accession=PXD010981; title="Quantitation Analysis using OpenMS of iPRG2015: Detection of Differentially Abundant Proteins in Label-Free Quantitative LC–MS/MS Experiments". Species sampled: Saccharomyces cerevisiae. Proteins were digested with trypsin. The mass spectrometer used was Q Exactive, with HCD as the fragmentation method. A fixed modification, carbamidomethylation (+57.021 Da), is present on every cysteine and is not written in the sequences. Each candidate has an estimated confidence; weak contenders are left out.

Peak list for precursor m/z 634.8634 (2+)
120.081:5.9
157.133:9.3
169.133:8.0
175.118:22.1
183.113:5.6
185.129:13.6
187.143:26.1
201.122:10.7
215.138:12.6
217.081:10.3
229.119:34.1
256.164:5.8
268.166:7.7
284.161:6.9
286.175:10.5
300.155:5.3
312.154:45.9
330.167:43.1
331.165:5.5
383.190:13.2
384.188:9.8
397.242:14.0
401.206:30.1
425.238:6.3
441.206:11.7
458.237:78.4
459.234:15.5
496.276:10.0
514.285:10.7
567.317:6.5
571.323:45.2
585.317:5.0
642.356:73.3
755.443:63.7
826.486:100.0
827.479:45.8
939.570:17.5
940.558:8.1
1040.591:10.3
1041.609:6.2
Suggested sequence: LDTIALALGPER [0.99]
Matched intensity: 83%
Bonds covered: 8 of 11
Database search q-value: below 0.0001
From protein: Protein phosphatase PP2A regulatory subunit A (TPD3, P31383)
Position in protein: 61-72
Species: Saccharomyces cerevisiae
Precursor neutral mass: 1267.712 Da
Residues whose order the peaks leave open: L1-D2, G9-E11
Matched peaks:
120.081:5.9 "?"
157.133:9.3 "int. IA-CO"
169.133:8.0 "?"
175.118:22.1 "y1"
183.113:5.6 "?"
185.129:13.6 "int. IA"
187.143:26.1 "int. TI-CO"
201.122:10.7 "a2"
215.138:12.6 "int. TI"
217.081:10.3 "int. DT"
229.119:34.1 "b2"
256.164:5.8 "int. ALA"
268.166:7.7 "int. LGP"
284.161:6.9 "?"
286.175:10.5 "int. TIA"
300.155:5.3 "?"
312.154:45.9 "b3-H2O"
330.167:43.1 "b3"
331.165:5.5 "?"
383.190:13.2 "?"
384.188:9.8 "y3-NH3"
397.242:14.0 "?"
401.206:30.1 "int. DTIA"
425.238:6.3 "b4-H2O"
441.206:11.7 "y4-NH3"
458.237:78.4 "y4"
459.234:15.5 "?"
496.276:10.0 "b5-H2O"
514.285:10.7 "b5"
567.317:6.5 "?"
571.323:45.2 "y5"
585.317:5.0 "?"
642.356:73.3 "y6"
755.443:63.7 "y7"
826.486:100.0 "y8"
827.479:45.8 "?"
939.570:17.5 "y9"
940.558:8.1 "?"
1040.591:10.3 "y10"
1041.609:6.2 "?"